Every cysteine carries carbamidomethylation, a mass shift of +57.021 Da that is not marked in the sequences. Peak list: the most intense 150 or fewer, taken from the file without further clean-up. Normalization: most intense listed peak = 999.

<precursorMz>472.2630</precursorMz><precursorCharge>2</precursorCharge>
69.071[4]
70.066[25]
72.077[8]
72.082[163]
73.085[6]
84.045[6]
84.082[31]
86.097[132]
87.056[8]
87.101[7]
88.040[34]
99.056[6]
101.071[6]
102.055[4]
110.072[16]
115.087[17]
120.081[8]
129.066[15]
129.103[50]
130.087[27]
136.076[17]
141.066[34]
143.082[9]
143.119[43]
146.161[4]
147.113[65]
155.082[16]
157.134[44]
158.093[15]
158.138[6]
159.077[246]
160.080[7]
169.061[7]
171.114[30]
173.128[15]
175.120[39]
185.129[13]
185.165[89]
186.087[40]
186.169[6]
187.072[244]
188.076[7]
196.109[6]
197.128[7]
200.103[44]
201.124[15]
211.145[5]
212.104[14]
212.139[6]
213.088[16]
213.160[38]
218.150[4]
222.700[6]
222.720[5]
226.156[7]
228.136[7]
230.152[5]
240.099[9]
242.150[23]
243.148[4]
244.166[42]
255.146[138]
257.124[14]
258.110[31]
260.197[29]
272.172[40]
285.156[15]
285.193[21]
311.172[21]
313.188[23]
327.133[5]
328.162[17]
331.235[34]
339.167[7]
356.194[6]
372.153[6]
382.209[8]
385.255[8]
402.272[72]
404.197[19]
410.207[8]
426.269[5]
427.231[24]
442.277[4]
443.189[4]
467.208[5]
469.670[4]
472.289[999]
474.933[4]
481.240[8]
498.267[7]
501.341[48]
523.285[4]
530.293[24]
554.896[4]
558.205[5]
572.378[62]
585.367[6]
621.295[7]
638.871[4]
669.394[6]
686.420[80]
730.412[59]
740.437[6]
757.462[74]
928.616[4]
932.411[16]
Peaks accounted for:
mz,ion
147.113,y1 +K
260.197,y2 +I
331.235,y3 +A
402.272,y4 +A
501.341,y5 +V
572.378,y6 +A
686.420,y7 +N
757.462,y8 +A
187.072,b2 +DA
258.110,b3 +A
372.153,b4 +N
443.189,b5 +A
129.103,y1-H2O
130.087,y1-NH3
669.394,y7-NH3
740.437,y8-NH3
169.061,b2-H2O
240.099,b3-H2O
88.040,a1
159.077,a2
115.087,int(AA-CO)
143.082,int(AA)
143.119,int(AV-CO)
157.134,int(AI-CO)
158.093,int(AN-CO)
171.114,int(AV)
185.129,int(AI)
186.087,int(AN)
242.150,int(AVA)
257.124,int(AAN)
285.156,int(NAV)
313.188,int(AVAA)
328.162,int(AANA)
356.194,int(ANAV)
72.082,immonium V
84.082,immonium K-NH3
86.097,immonium L/I
87.056,immonium N
73.085,immonium V M+1
87.101,immonium L/I M+1
158.138,int(AI-CO) M+1
160.080,a2 M+1
188.076,b2 M+1
Plausible peptides:
1. DAANAVAAIK (99%)
Molecular formula: C40H70N12O14
Monoisotopic mass: 942.5134 Da
Cleavages seen: 8 of 9
Order not fixed by the main ion series: D1-A2

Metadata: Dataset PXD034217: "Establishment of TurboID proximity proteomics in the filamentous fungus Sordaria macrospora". The analysed material came from Sordaria macrospora. The study establishes TurboID-based proximity labeling (BioID) in the filamentous fungus Sordaria macrospora, using the STRIPAK complex interactor SCI1 as bait. Four biological replicates of a deletion strain complemented with SCI1-TurboID and four of a control strain expressing free TurboID were biotin-boosted, and biotinylated proteins were affinity-enriched and quantified label-free. The sample: material: mycelium; medium: Sordaria Westergaard's medium with 50 nM biotin and 40 mg/L arginine; time: 4 days growth; treatment: biotin boost 10 µM, 30 min; extract: biotin affinity purification (Strep-Tactin). The proteins underwent trypsin digestion. The mass spectrometer used for acquisition was Q Exactive HF. Peaks come from MaxQuant's processed lists, in which most multiply charged fragments are given as 1+.